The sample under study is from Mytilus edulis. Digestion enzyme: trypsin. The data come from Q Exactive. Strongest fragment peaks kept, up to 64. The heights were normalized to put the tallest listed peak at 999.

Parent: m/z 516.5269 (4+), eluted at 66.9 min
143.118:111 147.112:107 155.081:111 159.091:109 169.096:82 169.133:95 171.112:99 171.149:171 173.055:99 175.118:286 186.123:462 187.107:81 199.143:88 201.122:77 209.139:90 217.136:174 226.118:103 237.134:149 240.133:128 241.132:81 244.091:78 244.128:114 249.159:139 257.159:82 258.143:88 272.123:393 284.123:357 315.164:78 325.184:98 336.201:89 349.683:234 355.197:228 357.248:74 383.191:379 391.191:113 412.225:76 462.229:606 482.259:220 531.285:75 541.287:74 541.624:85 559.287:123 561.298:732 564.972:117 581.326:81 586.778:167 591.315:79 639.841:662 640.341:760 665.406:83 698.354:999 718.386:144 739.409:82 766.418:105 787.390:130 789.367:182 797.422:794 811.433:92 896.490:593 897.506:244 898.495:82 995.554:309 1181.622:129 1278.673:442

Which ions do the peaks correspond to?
[(175.118, "y1"), (391.191, "y3"), (462.229, "y4"), (561.298, "y5"), (698.354, "y6"), (349.683, "y6^2"), (797.422, "y7"), (896.490, "y8"), (995.554, "y9"), (1181.622, "y11"), (591.315, "y11^2"), (1278.673, "y12"), (639.841, "y12^2"), (811.433, "y16^2"), (541.287, "y16^3"), (564.972, "y17^3"), (173.055, "b2"), (272.123, "b3"), (244.128, "a3"), (143.118, "VA-CO internal"), (155.081, "PG internal"), (171.112, "VA internal"), (171.149, "VV-CO internal"), (186.123, "GK internal"), (199.143, "VV internal"), (209.139, "VH-CO internal"), (237.134, "VH internal"), (240.133, "VAS-H2O internal"), (257.159, "AGK internal"), (258.143, "VAS internal"), (284.123, "PGE internal"), (336.201, "VVH internal"), (383.191, "PGEV internal"), (482.259, "PGEVV internal"), (581.326, "PGEVVV internal"), (541.624, "y16^3 13C"), (640.341, "y12^2 13C")]

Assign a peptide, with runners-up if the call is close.
GDVVASAGKPGEVVVHVASER - 99%

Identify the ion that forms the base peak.
m/z: 698.354 | Ion: y6 | Description: the last 6 residues (HVASER), charge 1+

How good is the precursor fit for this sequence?
Theoretical m/z 516.5275; mass error -1.1 ppm.

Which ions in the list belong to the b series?
b2 and b3.

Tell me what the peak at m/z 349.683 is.
mz=349.683; ion=y6^2; description=the last 6 residues (HVASER), charge 2+